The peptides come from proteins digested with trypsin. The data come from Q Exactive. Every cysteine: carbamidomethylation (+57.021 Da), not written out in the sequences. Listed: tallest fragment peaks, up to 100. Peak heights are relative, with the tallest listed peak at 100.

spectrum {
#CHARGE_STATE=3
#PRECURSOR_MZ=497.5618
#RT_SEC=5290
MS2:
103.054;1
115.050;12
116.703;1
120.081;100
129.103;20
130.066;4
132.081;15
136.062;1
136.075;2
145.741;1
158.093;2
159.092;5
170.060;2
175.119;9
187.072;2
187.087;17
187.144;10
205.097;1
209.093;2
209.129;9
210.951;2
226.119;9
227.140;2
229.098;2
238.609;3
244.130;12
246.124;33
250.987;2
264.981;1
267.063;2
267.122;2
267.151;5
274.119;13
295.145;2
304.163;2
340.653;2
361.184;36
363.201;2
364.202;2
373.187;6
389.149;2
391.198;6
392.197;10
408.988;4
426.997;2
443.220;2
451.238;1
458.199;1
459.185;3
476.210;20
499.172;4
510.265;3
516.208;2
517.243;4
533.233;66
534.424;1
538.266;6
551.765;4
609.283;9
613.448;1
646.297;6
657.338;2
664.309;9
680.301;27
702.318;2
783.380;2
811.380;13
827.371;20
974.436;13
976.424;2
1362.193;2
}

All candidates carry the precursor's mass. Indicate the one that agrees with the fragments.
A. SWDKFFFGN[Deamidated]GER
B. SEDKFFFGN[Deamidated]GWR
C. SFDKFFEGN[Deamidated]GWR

SWDKFFFGN[Deamidated]GER, labeled A. Matches among the b and y ions: 19 for A, 3 for B and 3 for C.

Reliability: confident, 99%
Annotation: 175.119 is y1 | 304.163 is y2 | 361.184 is y3 | 476.210 is y4 | 238.609 is y4++ | 533.233 is y5 | 267.122 is y5++ | 680.301 is y6 | 340.653 is y6++ | 827.371 is y7 | 974.436 is y8 | 551.765 is y9++ | 609.283 is y10++ | 702.318 is y11++ | 274.119 is b2 | 389.149 is b3 | 517.243 is b4 | 664.309 is b5 | 811.380 is b6 | 158.093 is y1-NH3 | 458.199 is y4-H2O | 459.185 is y4-NH3 | 516.208 is y5-NH3 | 646.297 is b5-H2O | 246.124 is a2 | 783.380 is a6 | 187.072 is internal-GE | 205.097 is internal-FG | 244.130 is internal-DK | 267.151 is internal-FF-CO | 295.145 is internal-FF | 391.198 is internal-DKF | 538.266 is internal-DKFF | 120.081 is imm F | 159.092 is imm W